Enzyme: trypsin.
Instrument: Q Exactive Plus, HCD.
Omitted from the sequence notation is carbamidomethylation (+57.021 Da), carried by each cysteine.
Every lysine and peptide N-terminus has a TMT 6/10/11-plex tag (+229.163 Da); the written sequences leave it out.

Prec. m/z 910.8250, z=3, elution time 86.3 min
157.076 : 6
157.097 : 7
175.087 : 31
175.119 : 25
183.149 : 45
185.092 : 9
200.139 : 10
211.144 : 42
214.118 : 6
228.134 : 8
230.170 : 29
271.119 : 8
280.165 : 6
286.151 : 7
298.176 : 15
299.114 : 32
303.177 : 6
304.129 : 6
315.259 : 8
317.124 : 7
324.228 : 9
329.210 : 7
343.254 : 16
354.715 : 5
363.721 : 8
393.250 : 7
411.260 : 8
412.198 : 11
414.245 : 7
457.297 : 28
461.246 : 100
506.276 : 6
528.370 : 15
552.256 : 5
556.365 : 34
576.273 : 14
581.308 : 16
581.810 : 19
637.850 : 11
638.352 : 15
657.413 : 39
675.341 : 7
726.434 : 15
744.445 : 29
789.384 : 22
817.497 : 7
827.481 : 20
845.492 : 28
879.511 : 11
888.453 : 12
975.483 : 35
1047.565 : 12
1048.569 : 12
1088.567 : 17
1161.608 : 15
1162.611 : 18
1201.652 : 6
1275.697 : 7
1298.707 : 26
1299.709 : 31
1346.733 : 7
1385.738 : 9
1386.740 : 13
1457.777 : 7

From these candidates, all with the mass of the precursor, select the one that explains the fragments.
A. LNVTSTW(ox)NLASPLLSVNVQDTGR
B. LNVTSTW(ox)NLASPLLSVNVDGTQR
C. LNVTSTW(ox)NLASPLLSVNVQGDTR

Result: B, LNVTSTW(ox)NLASPLLSVNVDGTQR. Counting the matched b and y ions gives 18 for A, 20 for B and 18 for C.

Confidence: fairly confident
Peak identities:
y1 +R	175.12
y2 +Q	303.18
y4 +GT	461.25
y5 +D	576.27
y6 +V	675.34
y7 +N	789.38
y8 +V	888.45
y9 +S	975.48
y10 +L	1088.57
y11 +L	1201.65
y12 +P	1298.71
y13 +S	1385.74
b1 +L	343.25
b2 +N	457.30
b3 +V	556.37
b4 +T	657.41
b5 +S	744.45
b6 +T	845.49
b7 +W(ox)	1047.57
b8 +N	1161.61
y2-NH3	286.15
b5-H2O	726.43
b6-H2O	827.48
a1	315.26
a3	528.37
a6	817.50
int SP-CO	157.10
int PL-CO	183.15
int SP	185.09
int NL-CO	200.14
int PL	211.14
int NV	214.12
int NL	228.13
int SPL-H2O	280.17
int SPL	298.18
int TW(ox)	304.13
int W(ox)N	317.12
int PLL	324.23
int SPLL	411.26
cleaved tag	230.17
b7+i	1048.57
b8+i	1162.61
y12+i	1299.71
y13+i	1386.74